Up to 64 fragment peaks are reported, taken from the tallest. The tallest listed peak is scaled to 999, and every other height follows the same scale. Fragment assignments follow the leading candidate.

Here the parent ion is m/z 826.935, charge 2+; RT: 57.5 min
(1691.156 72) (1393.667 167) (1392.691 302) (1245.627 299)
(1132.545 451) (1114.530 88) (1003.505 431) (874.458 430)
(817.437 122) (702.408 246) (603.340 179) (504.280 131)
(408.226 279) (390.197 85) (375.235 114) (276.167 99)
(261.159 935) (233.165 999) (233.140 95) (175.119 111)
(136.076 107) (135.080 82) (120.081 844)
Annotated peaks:
- 175.119: y1 +R
- 276.167: y2 +T
- 375.235: y3 +V
- 504.280: y4 +E
- 603.340: y5 +V
- 702.408: y6 +V
- 817.437: y7 +D
- 874.458: y8 +G
- 1003.505: y9 +E
- 1132.545: y10 +E
- 1245.627: y11 +L
- 1392.691: y12 +F
- 261.159: b2 +FI
- 408.226: b3 +F
- 1114.530: y10-H2O
- 233.165: a2
- 120.081: imm(F)
Ranked matches:
1) FIFLEEGDVVEVTR (99%)
Calculated monoisotopic mass: 1651.8457 Da | Intensity explained: 91% | Bonds covered: 12 of 13 | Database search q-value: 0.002 | Observed mass: 1651.855 Da | Order not shown by the fragments: F1-I2

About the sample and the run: Proteins were digested with trypsin. Acquisition details: instrument Q Exactive, fragmentation HCD.